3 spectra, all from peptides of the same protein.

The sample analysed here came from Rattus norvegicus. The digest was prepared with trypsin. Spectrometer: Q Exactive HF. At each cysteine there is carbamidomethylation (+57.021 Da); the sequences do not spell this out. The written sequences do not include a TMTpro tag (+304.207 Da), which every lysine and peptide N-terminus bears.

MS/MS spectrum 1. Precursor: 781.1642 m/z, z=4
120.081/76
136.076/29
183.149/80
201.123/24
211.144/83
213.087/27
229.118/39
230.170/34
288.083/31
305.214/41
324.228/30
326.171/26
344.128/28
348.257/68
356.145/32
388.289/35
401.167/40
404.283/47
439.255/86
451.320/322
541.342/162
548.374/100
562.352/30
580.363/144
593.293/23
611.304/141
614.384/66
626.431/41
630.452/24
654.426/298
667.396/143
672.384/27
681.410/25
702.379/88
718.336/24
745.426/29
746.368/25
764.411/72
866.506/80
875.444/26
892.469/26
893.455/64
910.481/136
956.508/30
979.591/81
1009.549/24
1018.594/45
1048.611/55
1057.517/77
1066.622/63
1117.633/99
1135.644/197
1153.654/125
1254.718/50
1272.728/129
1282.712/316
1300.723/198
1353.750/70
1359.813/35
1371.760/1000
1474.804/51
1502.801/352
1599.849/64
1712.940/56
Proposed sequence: VHIPDLSSFAMPLLDGDVENSEK [0.99]
Assignments: 1371.760: b10, 1502.801: b11, 451.320: y1, 1282.712: b9-18, 654.426: b3, 1300.723: b9, 1135.644: b8-18, 541.342: b2, 580.363: y2, 667.396: y3, 611.304: int(PLLDGD), 910.481: y5, 1272.728: a9, 1153.654: b8, 439.255: int(IPDL), 211.144: int(IP), 979.591: b6, 866.506: b5, 183.149: int(IP-28), 120.081: imm F, 764.411: y4-17, 1353.750: b10-18, 1599.849: b12, 893.455: y5-17, 1066.622: b7, 1712.940: b13, 1048.611: b7-18, 1474.804: a11, 404.283: b1, 305.214: intact tag, 626.431: a3, 401.167: int(LDGD), 229.118: int(DL), 288.083: int(DGD), 324.228: int(PLL), 562.352: y2-18, 213.087: int(PD), 892.469: y5-18, 326.171: int(IPD), 1009.549: y6, 201.123: int(LS)

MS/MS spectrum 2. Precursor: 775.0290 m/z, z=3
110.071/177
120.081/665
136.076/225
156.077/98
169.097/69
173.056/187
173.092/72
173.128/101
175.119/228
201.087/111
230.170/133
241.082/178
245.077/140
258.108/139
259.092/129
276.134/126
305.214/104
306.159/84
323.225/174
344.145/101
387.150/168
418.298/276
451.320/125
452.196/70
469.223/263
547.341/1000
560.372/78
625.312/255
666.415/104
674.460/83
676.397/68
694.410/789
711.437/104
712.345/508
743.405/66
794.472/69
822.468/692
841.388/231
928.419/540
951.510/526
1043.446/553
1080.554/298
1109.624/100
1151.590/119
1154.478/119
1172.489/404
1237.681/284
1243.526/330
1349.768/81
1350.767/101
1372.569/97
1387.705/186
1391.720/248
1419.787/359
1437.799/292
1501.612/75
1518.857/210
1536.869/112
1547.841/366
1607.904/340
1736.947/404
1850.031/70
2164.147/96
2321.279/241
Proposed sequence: LEFQEEAEDSESGVYMR [0.99]
Assignments: 547.341: b2, 694.410: b3, 822.468: b4, 120.081: imm F, 1043.446: y9, 928.419: y8, 951.510: b5, 712.345: y6, 1172.489: y10, 1243.526: y11, 1080.554: b6, 418.298: b1, 469.223: y3, 625.312: y5, 841.388: y7, 175.119: y1, 136.076: imm Y, 241.082: int(EE-18), 387.150: int(QEE), 245.077: int(ED), 258.108: int(QE), 259.092: int(EE), 276.134: y4-17^2, 1151.590: b7, 1154.478: y10-18, 201.087: int(EA), 666.415: a3, 305.214: intact tag, 1372.569: y12, 306.159: y2, 1501.612: y13, 173.092: int(EA-28), 452.196: y3-17, 794.472: a4, 676.397: b3-18

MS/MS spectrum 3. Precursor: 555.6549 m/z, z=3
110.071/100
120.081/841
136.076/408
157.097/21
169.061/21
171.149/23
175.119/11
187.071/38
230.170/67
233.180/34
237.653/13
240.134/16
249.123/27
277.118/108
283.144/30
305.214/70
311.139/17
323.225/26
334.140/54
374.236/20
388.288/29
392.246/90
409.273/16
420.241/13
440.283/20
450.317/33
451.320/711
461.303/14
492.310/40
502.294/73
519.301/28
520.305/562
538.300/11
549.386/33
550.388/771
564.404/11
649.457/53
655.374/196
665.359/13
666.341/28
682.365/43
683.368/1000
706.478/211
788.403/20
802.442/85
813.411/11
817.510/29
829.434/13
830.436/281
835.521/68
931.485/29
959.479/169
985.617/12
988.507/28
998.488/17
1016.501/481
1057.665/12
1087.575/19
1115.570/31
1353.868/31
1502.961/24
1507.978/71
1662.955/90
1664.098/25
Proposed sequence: SQYFEGVVK [0.99]
Assignments: 683.368: b3, 120.081: imm F, 550.388: y2, 451.320: y1, 520.305: b2, 1016.501: b6, 136.076: imm Y, 830.436: b4, 706.478: y4, 655.374: a3, 959.479: b5, 277.118: int(FE), 392.246: b1, 802.442: a4, 502.294: b2-18, 305.214: intact tag, 835.521: y5, 334.140: int(FEG), 649.457: y3, 492.310: a2, 187.071: int(EG), 1115.570: b7, 283.144: int(YF-28), 817.510: y5-18, 931.485: a5, 666.341: b3-17, 988.507: a6, 249.123: int(FE-28), 169.061: int(EG-18), 157.097: int(GV), 1087.575: a7, 311.139: int(YF), 998.488: b6-18, 665.359: b3-18, 813.411: b4-17

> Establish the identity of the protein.
Protein kinase AMP-activated non-catalytic subunit gamma 2 (Prkag2, A0A140UHX4).

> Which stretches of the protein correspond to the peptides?
VHIPDLSSFAMPLLDGDVENSEK (35-57), LEFQEEAEDSESGVYMR (245-261), SQYFEGVVK (500-508).

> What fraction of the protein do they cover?
Covered: 49 of 567 residues = 9%.